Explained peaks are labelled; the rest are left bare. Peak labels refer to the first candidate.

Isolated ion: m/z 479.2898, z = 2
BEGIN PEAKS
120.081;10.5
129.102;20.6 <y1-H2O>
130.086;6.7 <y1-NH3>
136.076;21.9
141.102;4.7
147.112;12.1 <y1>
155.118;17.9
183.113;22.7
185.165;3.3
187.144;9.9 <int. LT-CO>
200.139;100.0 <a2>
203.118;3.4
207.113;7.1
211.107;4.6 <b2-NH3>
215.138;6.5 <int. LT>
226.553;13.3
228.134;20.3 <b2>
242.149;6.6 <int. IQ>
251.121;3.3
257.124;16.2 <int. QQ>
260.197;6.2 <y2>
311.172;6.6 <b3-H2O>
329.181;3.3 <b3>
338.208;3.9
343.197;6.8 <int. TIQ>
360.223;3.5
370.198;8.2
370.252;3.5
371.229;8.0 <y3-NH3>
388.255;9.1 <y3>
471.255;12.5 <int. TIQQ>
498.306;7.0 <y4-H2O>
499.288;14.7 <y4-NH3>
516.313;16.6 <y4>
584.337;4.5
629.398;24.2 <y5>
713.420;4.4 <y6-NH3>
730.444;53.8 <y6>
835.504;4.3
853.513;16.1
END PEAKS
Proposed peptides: {"NLTIQQIK": "confident, 99%"}
PTMs: none; Chemical formula: C42H76N12O13; Calculated mass: 956.5655 Da; Bonds covered: 6 of 7; Protein: Phosphate-binding protein (Ferpe_1794, H9UEA4); Taxon: Fervidobacterium pennivorans; Observed mass: 956.565 Da; Order taken from the database: N1-L2

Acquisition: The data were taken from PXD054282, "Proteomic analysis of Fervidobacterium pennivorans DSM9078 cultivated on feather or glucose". Source organism: Fervidobacterium pennivorans DSM 9078. Sample conditions: strain: DSM 9078; genome: CP003260. The proteins were cleaved with trypsin. For these measurements the instrument was Orbitrap Exploris 480.